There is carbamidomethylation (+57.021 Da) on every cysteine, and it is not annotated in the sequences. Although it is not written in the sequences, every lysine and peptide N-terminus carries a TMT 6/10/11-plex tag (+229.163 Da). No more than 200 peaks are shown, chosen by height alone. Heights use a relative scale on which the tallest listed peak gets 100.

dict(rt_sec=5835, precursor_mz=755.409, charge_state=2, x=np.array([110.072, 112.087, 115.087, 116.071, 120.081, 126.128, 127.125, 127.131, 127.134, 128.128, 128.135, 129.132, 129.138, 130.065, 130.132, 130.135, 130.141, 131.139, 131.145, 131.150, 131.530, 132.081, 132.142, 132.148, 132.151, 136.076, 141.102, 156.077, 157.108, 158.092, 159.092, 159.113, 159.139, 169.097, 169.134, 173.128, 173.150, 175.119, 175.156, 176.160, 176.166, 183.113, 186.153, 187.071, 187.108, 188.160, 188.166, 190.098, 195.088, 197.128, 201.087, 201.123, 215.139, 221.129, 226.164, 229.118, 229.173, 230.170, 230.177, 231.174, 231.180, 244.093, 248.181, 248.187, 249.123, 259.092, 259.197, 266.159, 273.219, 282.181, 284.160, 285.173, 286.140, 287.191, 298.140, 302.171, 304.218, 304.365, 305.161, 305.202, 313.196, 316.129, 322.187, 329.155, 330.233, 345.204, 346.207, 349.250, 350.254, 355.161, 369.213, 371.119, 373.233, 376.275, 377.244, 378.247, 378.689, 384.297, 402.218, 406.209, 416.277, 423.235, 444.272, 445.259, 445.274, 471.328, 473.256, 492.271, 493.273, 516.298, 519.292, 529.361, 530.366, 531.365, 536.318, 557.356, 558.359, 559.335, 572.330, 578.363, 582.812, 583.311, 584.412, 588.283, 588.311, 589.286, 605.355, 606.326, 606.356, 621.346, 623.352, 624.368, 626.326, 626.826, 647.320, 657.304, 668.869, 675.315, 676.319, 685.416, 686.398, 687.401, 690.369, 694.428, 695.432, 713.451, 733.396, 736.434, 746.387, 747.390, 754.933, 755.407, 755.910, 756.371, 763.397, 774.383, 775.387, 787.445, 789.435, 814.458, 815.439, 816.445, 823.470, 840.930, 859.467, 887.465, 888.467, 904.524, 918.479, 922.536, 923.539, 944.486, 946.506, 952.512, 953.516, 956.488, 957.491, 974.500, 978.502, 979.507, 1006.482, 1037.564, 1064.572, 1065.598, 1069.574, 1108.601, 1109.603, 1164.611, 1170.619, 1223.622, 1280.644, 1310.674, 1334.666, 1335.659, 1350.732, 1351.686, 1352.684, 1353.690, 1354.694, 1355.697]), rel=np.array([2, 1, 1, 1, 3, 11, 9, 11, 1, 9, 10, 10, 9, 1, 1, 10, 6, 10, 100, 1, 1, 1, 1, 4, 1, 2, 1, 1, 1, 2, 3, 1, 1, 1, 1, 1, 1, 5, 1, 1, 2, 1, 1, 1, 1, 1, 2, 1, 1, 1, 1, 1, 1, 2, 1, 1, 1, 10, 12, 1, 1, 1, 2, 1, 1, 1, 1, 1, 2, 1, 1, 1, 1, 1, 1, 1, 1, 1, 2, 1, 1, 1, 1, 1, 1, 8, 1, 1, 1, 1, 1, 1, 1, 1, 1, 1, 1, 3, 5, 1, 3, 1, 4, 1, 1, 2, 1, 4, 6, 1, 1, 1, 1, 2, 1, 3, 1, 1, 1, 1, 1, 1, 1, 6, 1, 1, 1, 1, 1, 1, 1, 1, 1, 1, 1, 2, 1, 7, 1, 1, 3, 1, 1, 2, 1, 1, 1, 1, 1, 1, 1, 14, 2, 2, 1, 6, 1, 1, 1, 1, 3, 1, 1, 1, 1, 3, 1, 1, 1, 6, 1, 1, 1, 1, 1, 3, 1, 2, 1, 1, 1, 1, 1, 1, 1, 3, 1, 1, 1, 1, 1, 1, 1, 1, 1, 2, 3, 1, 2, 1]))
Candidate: GDADSVLSLTFR (almost certain)
Modified residues: only the fixed ones
Calculated mass: 1508.8038 Da
Measured neutral mass: 1508.803 Da
Fragment ions:
- imm(R-NH3), 112.087
- imm(F), 120.081
- reporter ion, 126.128
- reporter ion, 127.125
- reporter ion, 127.131
- reporter ion, 127.134
- reporter ion, 128.128
- reporter ion, 128.135
- reporter ion, 129.132
- reporter ion, 129.138
- reporter ion, 130.132
- reporter ion, 130.135
- reporter ion, 130.141
- reporter ion, 131.139
- reporter ion, 131.145
- reporter ion, 131.150
- y1-H2O, 157.108
- y1-NH3, 158.092
- y1, 175.119
- intact tag, 230.170
- intact tag M+1, 231.174
- a1, 259.197
- internal-SLT-H2O, 284.160
- b1, 287.191
- internal-SLT, 302.171
- y2-NH3, 305.161
- y2, 322.187
- b2, 402.218
- y3-NH3, 406.209
- y3, 423.235
- a3, 445.259
- b3, 473.256
- y4, 536.318
- b4, 588.283
- b4 M+1, 589.286
- y5-NH3, 606.326
- y5, 623.352
- a5, 647.320
- b5-H2O, 657.304
- b5, 675.315
- b5 M+1, 676.319
- y6, 736.434
- a6, 746.387
- a6 M+1, 747.390
- parent++, 755.407
- parent++ M+1, 755.910
- b6, 774.383
- b6 M+1, 775.387
- a7, 859.467
- b7, 887.465
- b7 M+1, 888.467
- y8-H2O, 904.524
- y8, 922.536
- y8 M+1, 923.539
- a8, 946.506
- b8-H2O, 956.488
- b8-H2O M+1, 957.491
- b8, 974.500
- y9, 1037.564
- b9-H2O, 1069.574
- y10, 1108.601
- y10 M+1, 1109.603
- b10-H2O, 1170.619
- y11, 1223.622

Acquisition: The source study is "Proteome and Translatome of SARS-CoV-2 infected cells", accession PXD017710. This one is from Homo sapiens. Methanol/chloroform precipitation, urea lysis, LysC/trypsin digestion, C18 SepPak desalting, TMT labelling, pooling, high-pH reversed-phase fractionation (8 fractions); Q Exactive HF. Sample details: run type: fraction series; material: cells; fraction: 4. Protease for the digest: trypsin. The measurements used Q Exactive HF as the mass spectrometer and HCD for fragmentation.